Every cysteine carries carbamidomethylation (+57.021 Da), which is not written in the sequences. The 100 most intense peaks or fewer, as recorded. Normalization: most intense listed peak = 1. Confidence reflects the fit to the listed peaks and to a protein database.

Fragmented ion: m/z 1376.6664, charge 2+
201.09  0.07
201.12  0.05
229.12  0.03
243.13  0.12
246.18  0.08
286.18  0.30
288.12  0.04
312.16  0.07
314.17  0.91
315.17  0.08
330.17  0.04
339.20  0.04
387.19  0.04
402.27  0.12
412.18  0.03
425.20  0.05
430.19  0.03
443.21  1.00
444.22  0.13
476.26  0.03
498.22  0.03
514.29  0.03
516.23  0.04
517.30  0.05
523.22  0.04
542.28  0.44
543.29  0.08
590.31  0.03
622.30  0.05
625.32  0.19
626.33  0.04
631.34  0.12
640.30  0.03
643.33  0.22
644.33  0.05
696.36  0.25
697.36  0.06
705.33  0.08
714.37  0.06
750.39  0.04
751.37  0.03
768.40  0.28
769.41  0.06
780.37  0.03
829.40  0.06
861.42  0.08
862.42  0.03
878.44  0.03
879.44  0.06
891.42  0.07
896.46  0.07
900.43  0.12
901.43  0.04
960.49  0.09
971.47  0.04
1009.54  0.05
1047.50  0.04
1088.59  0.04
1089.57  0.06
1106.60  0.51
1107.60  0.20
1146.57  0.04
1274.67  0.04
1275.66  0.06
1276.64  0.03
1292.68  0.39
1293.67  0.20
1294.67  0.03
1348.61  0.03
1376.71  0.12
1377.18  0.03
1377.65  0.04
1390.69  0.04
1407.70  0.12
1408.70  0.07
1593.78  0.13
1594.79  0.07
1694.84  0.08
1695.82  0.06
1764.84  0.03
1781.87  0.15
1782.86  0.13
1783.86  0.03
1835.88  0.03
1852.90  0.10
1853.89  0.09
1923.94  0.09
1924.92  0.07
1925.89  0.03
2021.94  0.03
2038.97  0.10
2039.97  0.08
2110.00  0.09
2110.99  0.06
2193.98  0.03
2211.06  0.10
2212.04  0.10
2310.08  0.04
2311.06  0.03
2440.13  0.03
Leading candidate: (+42.01)-SAIEVTADAASTWDWPLQHNDGVVK
P(correct): 0.99
Mods: acetylation on the N-terminus
Calculated monoisotopic mass: 2751.3140 Da
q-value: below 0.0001
Protein match: Heat shock protein Hsp-12.2 (hsp-12.2, P34328)
Species: Caenorhabditis elegans
Fragment assignments:
m/z 246.18: y2
m/z 402.27: y4
m/z 517.30: y5
m/z 631.34: y6
m/z 768.40: y7
m/z 896.46: y8
m/z 1009.54: y9
m/z 1106.60: y10
m/z 1292.68: y11
m/z 1407.70: y12
m/z 1593.78: y13
m/z 1694.84: y14
m/z 1781.87: y15
m/z 1852.90: y16
m/z 1923.94: y17
m/z 2038.97: y18
m/z 2110.00: y19
m/z 2211.06: y20
m/z 201.09: b2
m/z 314.17: b3
m/z 443.21: b4
m/z 542.28: b5
m/z 643.33: b6
m/z 714.37: b7
m/z 829.40: b8
m/z 900.43: b9
m/z 971.47: b10
m/z 750.39: y7-H2O
m/z 751.37: y7-NH3
m/z 878.44: y8-H2O
m/z 879.44: y8-NH3
m/z 1088.59: y10-H2O
m/z 1089.57: y10-NH3
m/z 1274.67: y11-H2O
m/z 1275.66: y11-NH3
m/z 1390.69: y12-NH3
m/z 1764.84: y15-NH3
m/z 1835.88: y16-NH3
m/z 2021.94: y18-NH3
m/z 1146.57: y21-H2O^2+
m/z 425.20: b4-H2O
m/z 625.32: b6-H2O
m/z 696.36: b7-H2O
m/z 286.18: a3
m/z 514.29: a5
m/z 201.12: int VT
m/z 229.12: int EV
m/z 243.13: int IE
m/z 288.12: int TAD
m/z 312.16: int EVT-H2O
m/z 330.17: int EVT
m/z 339.20: int PLQ
m/z 476.26: int PLQH
m/z 590.31: int PLQHN
m/z 705.33: int PLQHND
m/z 315.17: b3 iso1
m/z 444.22: b4 iso1
m/z 543.29: b5 iso1
m/z 626.33: b6-H2O iso1
m/z 644.33: b6 iso1
m/z 697.36: b7-H2O iso1
m/z 769.41: y7 iso1
m/z 901.43: b9 iso1
m/z 1107.60: y10 iso1
m/z 1293.67: y11 iso1
m/z 1294.67: y11 iso2
m/z 1408.70: y12 iso1
m/z 1594.79: y13 iso1
m/z 1853.89: y16 iso1
m/z 2039.97: y18 iso1
m/z 2110.99: y19 iso1

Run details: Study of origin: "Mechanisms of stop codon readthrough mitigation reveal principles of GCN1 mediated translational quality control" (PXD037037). Species listed for the study: Caenorhabditis elegans and Homo sapiens. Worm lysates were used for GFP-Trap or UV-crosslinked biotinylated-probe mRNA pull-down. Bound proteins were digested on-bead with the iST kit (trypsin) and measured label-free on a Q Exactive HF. Proteins were subjected to digestion with trypsin. The mass spectrometer used was Q Exactive HF, with HCD as the fragmentation method.